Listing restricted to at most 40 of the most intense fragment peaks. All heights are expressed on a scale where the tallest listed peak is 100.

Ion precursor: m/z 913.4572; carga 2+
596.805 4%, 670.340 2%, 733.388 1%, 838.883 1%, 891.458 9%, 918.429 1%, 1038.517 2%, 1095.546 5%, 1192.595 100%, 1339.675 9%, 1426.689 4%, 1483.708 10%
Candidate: VTAAGSFPGFGTTGDITAR - strong, 90%
PTMs: none
Molecular formula: C80H124N22O27
Calculated monoisotopic mass: 1824.9006 Da
Share of listed intensity explained: 98%
Backbone bonds with an ion: 8 of 18
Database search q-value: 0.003
Precursor neutral mass: 1824.900 Da
Peak labels:
596.805  y12 2+
670.340  y13 2+
733.388  y7
891.458  y9
1038.517  y10
1095.546  y11
1192.595  y12
1339.675  y13
1426.689  y14
1483.708  y15

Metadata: Digestion protease: trypsin. Acquired on Q Exactive.